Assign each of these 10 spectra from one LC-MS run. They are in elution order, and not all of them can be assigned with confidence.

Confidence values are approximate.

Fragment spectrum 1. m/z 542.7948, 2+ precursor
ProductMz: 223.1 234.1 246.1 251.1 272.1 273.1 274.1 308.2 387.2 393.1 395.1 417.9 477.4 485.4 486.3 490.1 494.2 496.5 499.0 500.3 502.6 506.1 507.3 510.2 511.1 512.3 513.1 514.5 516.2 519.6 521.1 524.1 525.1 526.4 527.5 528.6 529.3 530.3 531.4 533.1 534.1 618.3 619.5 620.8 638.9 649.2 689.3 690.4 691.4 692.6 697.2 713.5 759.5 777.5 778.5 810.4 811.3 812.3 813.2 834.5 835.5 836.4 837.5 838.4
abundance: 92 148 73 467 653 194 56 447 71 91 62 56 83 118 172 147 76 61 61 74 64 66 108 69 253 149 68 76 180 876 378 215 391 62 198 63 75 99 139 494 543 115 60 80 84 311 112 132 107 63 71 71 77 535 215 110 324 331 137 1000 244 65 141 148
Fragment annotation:
m/z 246.1: y2
m/z 393.1: y3
m/z 494.2: y4
m/z 777.5: y7
m/z 308.2: b2
m/z 759.5: y7-H2O
m/z 387.2: b3-H2O
m/z 486.3: b4-H2O or y8^2+
m/z 534.1: parent-H2O^2+
m/z 778.5: y7 M+1
Best candidate: IH[Carbamidomethyl]PVSTM[Oxidation]VK, probability 25%

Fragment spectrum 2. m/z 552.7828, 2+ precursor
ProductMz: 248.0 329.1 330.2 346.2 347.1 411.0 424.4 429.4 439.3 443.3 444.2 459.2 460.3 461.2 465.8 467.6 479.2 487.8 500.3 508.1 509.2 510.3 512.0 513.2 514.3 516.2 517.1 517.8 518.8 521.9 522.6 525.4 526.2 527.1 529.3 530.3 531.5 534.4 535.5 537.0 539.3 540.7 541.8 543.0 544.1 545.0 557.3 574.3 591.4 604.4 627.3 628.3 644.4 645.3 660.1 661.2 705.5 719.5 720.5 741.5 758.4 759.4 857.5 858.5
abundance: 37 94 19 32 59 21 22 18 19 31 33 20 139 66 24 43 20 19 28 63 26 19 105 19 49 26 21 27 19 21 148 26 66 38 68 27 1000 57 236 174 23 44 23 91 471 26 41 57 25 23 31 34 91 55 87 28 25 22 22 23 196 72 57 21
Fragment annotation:
m/z 346.2: y2
m/z 460.3: y3
m/z 531.5: y4
m/z 644.4: y5
m/z 758.4: y6
m/z 857.5: y7
m/z 248.0: b2
m/z 347.1: b3
m/z 461.2: b4
m/z 574.3: b5
m/z 514.3: y4-NH3
m/z 329.1: b3-H2O
m/z 444.2: b4-NH3
m/z 557.3: b5-NH3
m/z 628.3: b6-NH3
m/z 544.1: parent-H2O^2+
m/z 858.5: y7 M+1
Best candidate: C[Carbamidomethyl]SVNLANK[Carbamyl]R, probability 90%
Error: +0.4 ppm
Cleavages seen: 6 of 8
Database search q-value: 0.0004
Protein's organism: Mus musculus

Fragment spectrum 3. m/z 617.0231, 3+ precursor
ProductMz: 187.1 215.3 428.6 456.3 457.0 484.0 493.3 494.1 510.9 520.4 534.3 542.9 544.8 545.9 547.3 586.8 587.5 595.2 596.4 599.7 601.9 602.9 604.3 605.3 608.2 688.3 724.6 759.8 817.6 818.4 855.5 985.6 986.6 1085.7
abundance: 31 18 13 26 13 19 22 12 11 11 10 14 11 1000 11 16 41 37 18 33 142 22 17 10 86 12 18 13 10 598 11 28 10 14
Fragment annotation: -
Best candidate: unknown

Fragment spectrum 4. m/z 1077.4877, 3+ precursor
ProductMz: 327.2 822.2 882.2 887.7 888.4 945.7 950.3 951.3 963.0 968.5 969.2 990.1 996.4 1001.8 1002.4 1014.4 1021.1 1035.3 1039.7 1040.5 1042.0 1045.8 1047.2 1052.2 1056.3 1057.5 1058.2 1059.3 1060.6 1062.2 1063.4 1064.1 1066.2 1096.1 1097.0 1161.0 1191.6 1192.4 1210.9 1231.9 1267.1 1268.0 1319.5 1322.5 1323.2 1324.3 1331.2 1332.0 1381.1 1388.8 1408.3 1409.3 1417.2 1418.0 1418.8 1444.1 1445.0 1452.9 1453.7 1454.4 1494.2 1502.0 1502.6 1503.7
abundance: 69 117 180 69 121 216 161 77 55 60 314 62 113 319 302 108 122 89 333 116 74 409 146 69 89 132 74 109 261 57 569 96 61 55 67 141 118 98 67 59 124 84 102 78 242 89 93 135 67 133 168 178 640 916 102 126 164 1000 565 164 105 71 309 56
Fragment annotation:
m/z 1191.6: y9
m/z 1319.5: y10
m/z 950.3: y15^2+
m/z 1014.4: y16^2+
m/z 1096.1: y17^2+
m/z 1161.0: y18^2+
m/z 1267.1: y20^2+
m/z 1331.2: y21^2+
m/z 1417.2: y23^2+
m/z 1452.9: y24^2+
m/z 969.2: y24^3+
m/z 1502.6: y25^2+
m/z 1001.8: y25^3+
m/z 1039.7: y26^3+
m/z 327.2: b3
m/z 1231.9: b21^2+
m/z 1059.3: y8-NH3
m/z 1408.3: y23-H2O^2+
m/z 1388.8: y22^2+ or b13
Best candidate: [Carbamyl]-AIVAGDQNVEYKGTVWHKDC[Carbamidomethyl]FTC[Carbamidomethyl]SNC[Carbamidomethyl]K, probability 70%

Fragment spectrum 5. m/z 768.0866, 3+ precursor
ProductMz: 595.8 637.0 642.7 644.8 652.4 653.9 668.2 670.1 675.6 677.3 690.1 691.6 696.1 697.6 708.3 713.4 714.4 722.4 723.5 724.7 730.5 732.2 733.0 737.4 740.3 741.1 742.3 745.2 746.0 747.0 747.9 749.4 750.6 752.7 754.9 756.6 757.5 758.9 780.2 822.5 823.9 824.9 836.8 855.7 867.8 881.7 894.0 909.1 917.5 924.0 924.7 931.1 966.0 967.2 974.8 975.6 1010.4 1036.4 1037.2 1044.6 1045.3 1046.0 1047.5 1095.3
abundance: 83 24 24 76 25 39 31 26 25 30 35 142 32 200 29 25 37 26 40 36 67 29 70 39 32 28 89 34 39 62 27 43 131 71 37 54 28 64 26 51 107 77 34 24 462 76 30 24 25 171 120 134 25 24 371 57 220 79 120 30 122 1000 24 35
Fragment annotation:
m/z 917.5: y7
m/z 823.9: y13^2+
m/z 867.8: y14^2+
m/z 924.0: y15^2+
m/z 974.8: y16^2+
m/z 1010.4: y17^2+
m/z 1046.0: y18^2+
m/z 697.6: y18^3+
Best candidate: IVAATLSDPELFKE[Carbamidomethyl]WKGNVK, probability 15%; IVAATLSD[Carbamidomethyl]PELFKEWKGNVK, probability 10%; IVAATLSDPELFKEWK[Carbamidomethyl]GNVK, probability 5%; IVAATLSDPE[Carbamidomethyl]LFKEWKGNVK, probability 5%
Same sequence; the site is what is uncertain.

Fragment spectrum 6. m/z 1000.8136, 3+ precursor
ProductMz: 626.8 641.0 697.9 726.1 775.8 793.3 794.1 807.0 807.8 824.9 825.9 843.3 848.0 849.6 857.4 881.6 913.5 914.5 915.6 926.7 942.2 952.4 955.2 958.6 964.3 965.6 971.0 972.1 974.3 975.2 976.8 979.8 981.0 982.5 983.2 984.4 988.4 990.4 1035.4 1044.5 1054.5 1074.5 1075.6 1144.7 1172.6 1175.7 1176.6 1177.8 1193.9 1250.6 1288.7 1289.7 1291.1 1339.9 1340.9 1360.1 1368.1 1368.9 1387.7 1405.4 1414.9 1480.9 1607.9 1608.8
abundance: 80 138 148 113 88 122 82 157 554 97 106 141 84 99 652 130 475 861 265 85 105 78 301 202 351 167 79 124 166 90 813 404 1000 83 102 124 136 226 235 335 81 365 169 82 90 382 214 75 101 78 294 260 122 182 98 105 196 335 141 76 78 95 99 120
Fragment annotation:
m/z 914.5: y9
m/z 1074.5: y10
m/z 1175.7: y11
m/z 1288.7: y12
m/z 1387.7: y13
m/z 775.8: y14^2+
m/z 1607.9: y15
m/z 1172.6: y20^2+
m/z 1368.1: y23^2+
m/z 843.3: b7
m/z 641.0: b10^2+
m/z 726.1: b12^2+
m/z 807.8: b13^2+
m/z 913.5: b15^2+
m/z 964.3: b16^2+
m/z 848.0: b14-H2O^2+
m/z 955.2: b16-H2O^2+
m/z 915.6: y9 M+1
m/z 1075.6: y10 M+1
m/z 1176.6: y11 M+1
m/z 1289.7: y12 M+1
m/z 1608.8: y15 M+1
Best candidate: AGHPFM[Oxidation]WNEH[Carbamidomethyl]LGYVLTC[Carbamidomethyl]PSNLGTGLR, probability 15%; AGHPFM[Oxidation]WNE[Carbamidomethyl]HLGYVLTC[Carbamidomethyl]PSNLGTGLR, probability 10%; AGHP[Oxidation]FMWNEH[Carbamidomethyl]LGYVLTC[Carbamidomethyl]PSNLGTGLR, probability 5%
Same sequence; the site is what is uncertain.

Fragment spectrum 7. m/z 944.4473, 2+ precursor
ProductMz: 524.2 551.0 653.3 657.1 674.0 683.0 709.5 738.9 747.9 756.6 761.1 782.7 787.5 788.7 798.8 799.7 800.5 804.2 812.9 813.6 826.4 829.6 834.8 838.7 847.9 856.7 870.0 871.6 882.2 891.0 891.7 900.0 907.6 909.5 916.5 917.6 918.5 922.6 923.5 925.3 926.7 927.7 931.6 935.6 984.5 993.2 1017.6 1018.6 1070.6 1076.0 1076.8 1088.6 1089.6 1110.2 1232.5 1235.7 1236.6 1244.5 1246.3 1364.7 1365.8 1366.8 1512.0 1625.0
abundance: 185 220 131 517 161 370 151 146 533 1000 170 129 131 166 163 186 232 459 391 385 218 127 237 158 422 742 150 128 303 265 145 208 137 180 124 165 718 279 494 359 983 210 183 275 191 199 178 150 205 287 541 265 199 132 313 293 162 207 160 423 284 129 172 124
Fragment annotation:
m/z 524.2: y5
m/z 653.3: y6
m/z 800.5: y7
m/z 871.6: y8
m/z 787.5: b6
m/z 916.5: b7
m/z 1017.6: b8
m/z 1088.6: b9
m/z 1235.7: b10
m/z 1364.7: b11
m/z 683.0: b11^2+
m/z 756.6: b12^2+
m/z 1625.0: b13
m/z 812.9: b13^2+
m/z 856.7: b14^2+
m/z 1070.6: b9-H2O
m/z 935.6: parent-H2O^2+
m/z 1089.6: b9 M+1
m/z 1236.6: b10 M+1
m/z 1365.8: b11 M+1
Best candidate: ELTEEK[Carbamidomethyl]ETAFEFLSSA, probability 20%; ELTEE[Carbamidomethyl]KETAFEFLSSA, probability 15%; ELTE[Carbamidomethyl]EKETAFEFLSSA, probability 10%; [Carbamidomethyl]-ELTEEKETAFEFLSSA, probability 10%
Same sequence; the site is what is uncertain.

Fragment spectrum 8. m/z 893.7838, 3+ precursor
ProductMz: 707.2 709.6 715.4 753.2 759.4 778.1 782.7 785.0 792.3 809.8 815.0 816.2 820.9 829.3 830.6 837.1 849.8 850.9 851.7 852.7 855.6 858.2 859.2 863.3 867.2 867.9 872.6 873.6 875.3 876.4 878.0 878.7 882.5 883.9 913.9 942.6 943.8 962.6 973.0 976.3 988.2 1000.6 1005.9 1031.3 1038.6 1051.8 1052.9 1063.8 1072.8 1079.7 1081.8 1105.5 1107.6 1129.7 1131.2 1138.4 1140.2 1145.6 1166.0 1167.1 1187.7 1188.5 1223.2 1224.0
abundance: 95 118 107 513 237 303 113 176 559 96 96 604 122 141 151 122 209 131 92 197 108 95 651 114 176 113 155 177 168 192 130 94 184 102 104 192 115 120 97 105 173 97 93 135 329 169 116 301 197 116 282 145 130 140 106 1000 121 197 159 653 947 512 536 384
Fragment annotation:
m/z 1105.5: y21^2+
m/z 942.6: b9
m/z 913.9: b18^2+
m/z 1031.3: b20^2+
m/z 1081.8: b21^2+
m/z 1138.4: b22^2+
m/z 1187.7: b23^2+
m/z 792.3: b23^3+
m/z 1223.2: b24^2+
m/z 785.0: b16^2+ or y23^3+
m/z 943.8: b9 M+1
Best candidate: TLLAAGDK[Carbamidomethyl]DGDGKIGVEEFSTLVAES, probability 10%; TLLAAGDKDGDGK[Carbamidomethyl]IGVEEFSTLVAES, probability 5%; TLLAAGD[Carbamidomethyl]KDGDGKIGVEEFSTLVAES, probability 5%; TLLAAGDKD[Carbamidomethyl]GDGKIGVEEFSTLVAES, probability 5%
Same sequence; the site is what is uncertain.

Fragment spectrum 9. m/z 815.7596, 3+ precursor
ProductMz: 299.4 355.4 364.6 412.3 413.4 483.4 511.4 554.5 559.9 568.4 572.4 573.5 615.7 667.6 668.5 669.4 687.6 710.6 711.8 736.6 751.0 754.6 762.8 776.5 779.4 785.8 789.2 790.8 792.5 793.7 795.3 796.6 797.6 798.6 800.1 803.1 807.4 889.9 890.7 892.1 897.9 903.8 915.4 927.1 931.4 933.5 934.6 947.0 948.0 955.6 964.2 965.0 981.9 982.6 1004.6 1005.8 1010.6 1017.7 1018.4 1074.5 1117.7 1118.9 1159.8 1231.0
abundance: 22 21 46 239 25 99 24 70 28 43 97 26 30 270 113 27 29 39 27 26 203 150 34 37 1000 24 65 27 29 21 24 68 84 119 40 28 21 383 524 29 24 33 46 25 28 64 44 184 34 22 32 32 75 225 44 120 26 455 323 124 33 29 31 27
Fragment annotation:
m/z 511.4: y4
m/z 568.4: y5
m/z 796.6: y7
m/z 933.5: y8
m/z 1004.6: y9
m/z 1117.7: y10
m/z 779.4: y15^2+
m/z 1017.7: y20^2+
m/z 1074.5: y21^2+
m/z 299.4: b3
m/z 412.3: b4
m/z 483.4: b5
m/z 554.5: b6
m/z 667.6: y6 or b7
m/z 889.9: y17^2+ or b18^2+
m/z 413.4: b4 M+1
m/z 934.6: y8 M+1
m/z 1118.9: y10 M+1
Best candidate: KGLIAAIC[Trioxidation]AGPTALLAHEVGFGC[Carbamidomethyl]K, probability 50%

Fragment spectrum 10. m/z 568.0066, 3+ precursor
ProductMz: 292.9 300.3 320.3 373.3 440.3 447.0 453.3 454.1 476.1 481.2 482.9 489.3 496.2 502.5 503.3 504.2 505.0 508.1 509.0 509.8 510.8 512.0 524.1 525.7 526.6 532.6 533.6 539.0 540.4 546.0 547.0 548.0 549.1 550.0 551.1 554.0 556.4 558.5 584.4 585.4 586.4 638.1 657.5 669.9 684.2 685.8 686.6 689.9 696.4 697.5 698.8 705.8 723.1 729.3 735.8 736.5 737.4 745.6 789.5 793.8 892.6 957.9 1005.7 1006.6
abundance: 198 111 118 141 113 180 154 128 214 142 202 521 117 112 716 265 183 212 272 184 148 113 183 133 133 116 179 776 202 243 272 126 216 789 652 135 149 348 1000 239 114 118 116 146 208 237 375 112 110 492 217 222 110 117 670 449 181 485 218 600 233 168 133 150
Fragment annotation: -
Best candidate: not identified

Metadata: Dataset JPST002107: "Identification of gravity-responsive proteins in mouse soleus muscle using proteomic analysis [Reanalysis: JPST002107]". Organism: Mus musculus. Sample conditions: strain: C57BL/6J; material: soleus muscle; treatment: hypergravity. Digestion: trypsin. Which instrument? LTQ Orbitrap Elite. Low-resolution MS/MS; allow 0.5 m/z on fragment masses.